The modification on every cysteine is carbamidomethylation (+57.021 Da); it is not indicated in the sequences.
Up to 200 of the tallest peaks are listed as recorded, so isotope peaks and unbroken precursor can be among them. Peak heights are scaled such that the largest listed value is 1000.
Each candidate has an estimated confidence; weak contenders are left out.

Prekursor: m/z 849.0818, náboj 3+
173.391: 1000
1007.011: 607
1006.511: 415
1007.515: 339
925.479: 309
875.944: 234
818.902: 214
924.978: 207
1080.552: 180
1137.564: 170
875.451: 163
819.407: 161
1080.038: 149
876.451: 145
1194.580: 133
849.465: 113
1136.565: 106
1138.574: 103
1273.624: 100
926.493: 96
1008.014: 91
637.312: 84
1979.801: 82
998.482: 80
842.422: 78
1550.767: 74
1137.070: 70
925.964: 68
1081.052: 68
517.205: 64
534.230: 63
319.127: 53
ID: SANNFYVLSLYHFFNGTTFFR
Confidence: 0.90
Mods: none | Chemical formula: C123H165N29O31 | Mass error: +0.4 ppm | Matched intensity: 54% | Bond coverage: 8 of 20 | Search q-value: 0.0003 | Source protein: Peptidyl-prolyl cis-trans isomerase (cypB, A0A0D8FTG1) | Position in protein: 130-150 | Taxon: Ferrimicrobium acidiphilum | Precursor neutral mass: 2544.224 Da
Ion assignments:
517.205	b5-NH3
534.230	b5
637.312	y10(2+)
818.902	y13(2+)
819.407	y13(2+) iso1
842.422	y7
875.451	y14(2+)
924.978	y15(2+)
925.479	y15(2+) iso1
1006.511	y16(2+)
1007.011	y16(2+) iso1
1007.515	y16(2+) iso2
1008.014	y16(2+) iso3
1080.038	y17(2+)
1136.565	y9
1273.624	y10

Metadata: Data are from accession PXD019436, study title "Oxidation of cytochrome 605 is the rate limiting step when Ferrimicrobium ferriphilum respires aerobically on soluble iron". In terms of species, the sample is from Ferrimicrobium acidiphilum DSM 19497. Recorded for this sample: run type: fraction series; strain: DSM 19497; material: cells; fraction: basic reverse phase fraction 01. Digestion enzyme: trypsin. Mass spectrometer Orbitrap Fusion, fragmentation HCD.